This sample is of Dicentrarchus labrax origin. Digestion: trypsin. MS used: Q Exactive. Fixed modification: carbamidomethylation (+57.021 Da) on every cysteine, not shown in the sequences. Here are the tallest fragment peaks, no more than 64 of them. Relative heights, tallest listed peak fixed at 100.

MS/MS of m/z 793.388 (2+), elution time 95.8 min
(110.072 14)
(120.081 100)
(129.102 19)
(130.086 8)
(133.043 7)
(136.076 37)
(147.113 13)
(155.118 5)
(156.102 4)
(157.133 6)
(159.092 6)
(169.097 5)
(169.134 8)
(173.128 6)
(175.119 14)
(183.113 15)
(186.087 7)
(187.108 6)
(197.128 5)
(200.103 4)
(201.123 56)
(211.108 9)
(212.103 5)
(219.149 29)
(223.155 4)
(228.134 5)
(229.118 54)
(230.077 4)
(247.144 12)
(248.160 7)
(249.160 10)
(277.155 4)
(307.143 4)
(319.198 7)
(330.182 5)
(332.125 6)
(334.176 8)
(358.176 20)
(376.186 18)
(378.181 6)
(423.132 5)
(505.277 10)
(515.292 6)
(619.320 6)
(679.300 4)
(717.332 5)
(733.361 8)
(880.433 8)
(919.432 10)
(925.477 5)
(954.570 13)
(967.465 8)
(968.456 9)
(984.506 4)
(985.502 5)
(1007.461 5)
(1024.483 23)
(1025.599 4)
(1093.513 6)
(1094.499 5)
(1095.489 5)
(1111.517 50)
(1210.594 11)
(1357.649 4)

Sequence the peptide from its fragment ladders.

Precursor: m/z 793.388; charge: 2+; neutral mass: 1584.761 Da.

Starting from water plus a proton (19.018), the y series reads from the C-terminus:
y1 147.113: +128.095 = K
y2 248.160: +101.047 = T
y3 319.198: +71.038 = A
y4 505.277: +186.079 = W
y6 733.361: +228.084 = maybe M + P, or N + N; order not shown
y7 880.433: +147.072 = F
y9 1024.483: +144.050 = maybe G + S; order not shown
y10 1111.517: +87.034 = S
y11 1210.594: +99.077 = V
y12 1357.649: +147.055 = F
From the final y ion to the whole peptide (MH+): 228.12 = maybe D + L/I, or E + V; order not shown

Here is the b series, read from the N-terminus and starting from a proton (1.007):
b2 229.118: +228.111 = maybe D + L/I, or E + V, or M + P; order not shown
b3 376.186: +147.068 = F

What the steps support is {228.111}FVS{144.050}F{228.084}WATK; they leave the rest open.

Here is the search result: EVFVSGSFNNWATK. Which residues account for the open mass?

Gap 228.111 -> EV (228.111)
Gap 144.050 -> GS (144.053)
Gap 228.084 -> NN (228.086)
Its calculated mass is 1584.757 Da, and the precursor gives 1584.761.

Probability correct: 0.99
Interpreted peaks: 120.08 [immonium F], 129.10 [y1-H2O], 130.09 [y1-NH3], 147.11 [y1], 159.09 [immonium W], 169.10 [internal VS-H2O], 187.11 [internal VS], 201.12 [a2], 211.11 [b2-H2O], 219.15 [internal VF-CO], 229.12 [b2], 247.14 [internal VF], 248.16 [y2], 319.20 [y3], 334.18 [internal FVS], 358.18 [b3-H2O], 376.19 [b3], 505.28 [y4], 733.36 [y6], 880.43 [y7], 1007.46 [y9-NH3], 1024.48 [y9], 1093.51 [y10-H2O], 1094.50 [y10-NH3], 1111.52 [y10], 1210.59 [y11], 1357.65 [y12]